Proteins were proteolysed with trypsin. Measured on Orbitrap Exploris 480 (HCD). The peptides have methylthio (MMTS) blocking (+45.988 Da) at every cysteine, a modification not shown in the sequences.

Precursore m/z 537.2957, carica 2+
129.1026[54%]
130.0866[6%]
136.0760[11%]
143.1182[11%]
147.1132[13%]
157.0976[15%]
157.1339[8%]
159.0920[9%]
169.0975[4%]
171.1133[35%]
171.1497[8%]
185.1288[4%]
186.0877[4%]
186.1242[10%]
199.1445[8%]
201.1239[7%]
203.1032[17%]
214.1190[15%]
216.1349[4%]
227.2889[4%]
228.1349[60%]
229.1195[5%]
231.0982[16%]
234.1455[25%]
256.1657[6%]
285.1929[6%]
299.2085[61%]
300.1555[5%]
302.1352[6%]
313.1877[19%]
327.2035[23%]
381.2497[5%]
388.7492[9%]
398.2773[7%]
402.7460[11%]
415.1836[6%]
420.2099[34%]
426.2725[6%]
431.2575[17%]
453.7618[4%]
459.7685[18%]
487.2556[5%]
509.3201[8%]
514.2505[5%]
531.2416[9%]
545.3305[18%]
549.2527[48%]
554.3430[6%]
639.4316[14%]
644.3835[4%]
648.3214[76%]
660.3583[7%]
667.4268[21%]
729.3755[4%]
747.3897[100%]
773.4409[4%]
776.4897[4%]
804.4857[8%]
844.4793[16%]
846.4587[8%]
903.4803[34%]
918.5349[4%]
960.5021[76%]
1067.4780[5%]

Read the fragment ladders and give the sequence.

The precursor ion (m/z 537.2957, charge 2+) has a neutral mass of 1072.577 Da.

y ladder, read from the C-terminal end, beginning with water plus a proton (19.018):
y1 147.1132: +128.0954 = K
y2 234.1455: +87.0323 = S
y(n) 420.2099: +186.0644 = a gap that may be W, or A + D, or E + G (this step gives no order)
y(n) 549.2527: +129.0428 = E
y(n) 648.3214: +99.0687 = V
y(n) 747.3897: +99.0683 = V
y(n) 846.4587: +99.0690 = V
y(n) 903.4803: +57.0216 = G
y(n) 960.5021: +57.0218 = G
Last y ion to whole peptide (MH+): 113.08 = L/I

b series | from N-terminus | start H+ (1.007):
b2 171.1133: +170.1060 = a gap that may be A + V, or G + L/I (this step gives no order)
b3 228.1349: +57.0216 = G
b4 327.2035: +99.0686 = V
b5 426.2725: +99.0690 = V

Result: LGGVVVE<186.0644>SK, incomplete where a mass is shown. L = Leu or Ile.

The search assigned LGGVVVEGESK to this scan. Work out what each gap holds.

186.0644 Da is GE, whose residues add up to 186.064.
Calculated mass 1072.576 Da; observed 1072.577 Da.

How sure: 99%
Labelled peaks:
747.39,y7
648.32,y6
960.50,y10
299.21,a4
228.13,b3
129.10,y1-H2O
549.25,y5
171.11,b2
420.21,y4
903.48,y9
234.15,y2
327.20,b4
313.19,internal-GGVV
214.12,internal-GGV
157.10,internal-GV
147.11,y1
143.12,a2
531.24,y5-H2O
171.15,internal-VV-CO
846.46,y8
199.14,internal-VV
398.28,a5
201.12,internal-VE-CO
426.27,b5
415.18,internal-VEGE
130.09,y1-NH3
256.17,internal-GVV
229.12,internal-VE
729.38,y7-H2O
216.13,y2-H2O